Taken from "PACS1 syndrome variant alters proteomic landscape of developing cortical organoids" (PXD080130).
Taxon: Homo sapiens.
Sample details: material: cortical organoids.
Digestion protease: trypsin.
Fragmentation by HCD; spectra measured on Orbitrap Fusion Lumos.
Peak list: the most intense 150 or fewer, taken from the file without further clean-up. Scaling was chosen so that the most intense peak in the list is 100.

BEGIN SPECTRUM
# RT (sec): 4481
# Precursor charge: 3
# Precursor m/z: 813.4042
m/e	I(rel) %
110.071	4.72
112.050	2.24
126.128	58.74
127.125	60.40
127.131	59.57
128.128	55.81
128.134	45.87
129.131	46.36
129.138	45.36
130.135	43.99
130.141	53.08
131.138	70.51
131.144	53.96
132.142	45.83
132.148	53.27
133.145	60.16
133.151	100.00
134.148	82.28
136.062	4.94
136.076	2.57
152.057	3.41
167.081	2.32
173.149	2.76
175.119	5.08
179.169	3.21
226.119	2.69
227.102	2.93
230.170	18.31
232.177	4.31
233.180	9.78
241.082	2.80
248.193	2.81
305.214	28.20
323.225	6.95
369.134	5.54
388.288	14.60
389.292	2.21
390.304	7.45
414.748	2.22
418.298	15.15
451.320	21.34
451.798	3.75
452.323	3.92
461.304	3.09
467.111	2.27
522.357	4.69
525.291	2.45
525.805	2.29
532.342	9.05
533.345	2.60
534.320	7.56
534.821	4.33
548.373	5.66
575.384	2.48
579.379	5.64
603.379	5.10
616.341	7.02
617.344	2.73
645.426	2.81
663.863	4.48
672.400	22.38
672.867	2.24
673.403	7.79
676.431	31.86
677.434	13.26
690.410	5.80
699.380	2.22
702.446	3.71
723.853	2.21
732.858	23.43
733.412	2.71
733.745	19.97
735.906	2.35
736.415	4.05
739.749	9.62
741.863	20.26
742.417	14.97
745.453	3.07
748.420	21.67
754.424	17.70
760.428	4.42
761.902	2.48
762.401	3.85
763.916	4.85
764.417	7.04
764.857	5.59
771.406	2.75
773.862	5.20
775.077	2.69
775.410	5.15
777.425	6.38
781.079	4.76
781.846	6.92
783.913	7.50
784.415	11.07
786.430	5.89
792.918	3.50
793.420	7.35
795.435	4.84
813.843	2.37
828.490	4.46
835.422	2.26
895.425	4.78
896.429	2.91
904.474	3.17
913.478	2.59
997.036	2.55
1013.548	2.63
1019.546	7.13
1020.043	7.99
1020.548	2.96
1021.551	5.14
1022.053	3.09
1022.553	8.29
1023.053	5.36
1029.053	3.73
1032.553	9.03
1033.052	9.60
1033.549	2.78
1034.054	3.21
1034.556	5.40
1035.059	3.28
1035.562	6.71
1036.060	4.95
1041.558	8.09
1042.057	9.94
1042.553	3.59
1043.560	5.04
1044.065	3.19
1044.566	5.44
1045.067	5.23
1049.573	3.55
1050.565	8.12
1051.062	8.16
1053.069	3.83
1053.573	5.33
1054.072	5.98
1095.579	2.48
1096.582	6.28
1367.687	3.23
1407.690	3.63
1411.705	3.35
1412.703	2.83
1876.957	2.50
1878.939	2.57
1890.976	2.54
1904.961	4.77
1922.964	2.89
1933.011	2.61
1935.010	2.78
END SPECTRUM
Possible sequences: {"(+304.21)-LNAS(+79.97)PAAREEATS(+79.97)PGAK(+304.21)": "low, 45%", "(+304.21)-LNASPAAREEAT(+79.97)S(+79.97)PGAK(+304.21)": "low, 45%"}
These differ only in where the modification sits.
Taxon: Homo sapiens
Neutral mass: 2437.191 Da
Annotation (top candidate):
reporter: 126.128
reporter: 127.125
reporter: 127.131
reporter: 128.128
reporter: 128.134
reporter: 129.131
reporter: 129.138
reporter: 130.135
reporter: 130.141
reporter: 131.138
reporter: 131.144
reporter: 132.142
reporter: 132.148
reporter: 133.145
reporter: 133.151
reporter: 134.148
int PGA: 226.119
intact tag: 305.214
a1: 390.304
b1: 418.298
y1: 451.320
y1 13C: 452.323
y2: 522.357
b2: 532.342
b2 13C: 533.345
b8-H3PO4^2+: 534.320
b8-H3PO4^2+ 13C: 534.821
a3: 575.384
y3: 579.379
b3: 603.379
b4-H3PO4: 672.400
b4-H3PO4 13C: 673.403
y4: 676.431
y4 13C: 677.434
y11-H2O^2+: 741.863
y5-H3PO4: 745.453